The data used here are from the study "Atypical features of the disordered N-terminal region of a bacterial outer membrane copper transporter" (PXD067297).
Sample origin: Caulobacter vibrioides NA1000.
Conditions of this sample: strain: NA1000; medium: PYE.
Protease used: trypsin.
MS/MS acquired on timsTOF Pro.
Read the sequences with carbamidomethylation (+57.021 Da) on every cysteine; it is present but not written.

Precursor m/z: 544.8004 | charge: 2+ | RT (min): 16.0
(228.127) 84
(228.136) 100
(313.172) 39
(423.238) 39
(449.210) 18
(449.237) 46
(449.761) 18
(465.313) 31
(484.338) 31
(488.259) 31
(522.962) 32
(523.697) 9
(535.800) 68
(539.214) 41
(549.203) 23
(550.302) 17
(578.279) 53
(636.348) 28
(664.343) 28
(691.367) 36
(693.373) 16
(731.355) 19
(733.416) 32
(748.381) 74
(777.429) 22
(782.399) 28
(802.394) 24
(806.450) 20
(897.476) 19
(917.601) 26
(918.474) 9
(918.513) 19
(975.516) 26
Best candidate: LGGIGLEHHR (confidence 0.99)
Mods: none | Molecular formula: C47H77N17O13 | Monoisotopic mass: 1087.5887 Da | Precursor error: -2.2 ppm | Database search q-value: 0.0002 | From protein: M61 glycyl aminopeptidase (CCNA_03146, A0A0H3CCH2) | Protein's organism: Caulobacter vibrioides | Order taken from the database: H9-R10
Fragment annotation: y3 = 449.237; y4 = 578.279; y5 = 691.367; y6 = 748.381; y8 = 918.474; y9 = 975.516; y9++ = 488.259; b3 = 228.136; b8 = 777.429; y6-NH3 = 731.355; parent-H2O++ = 535.800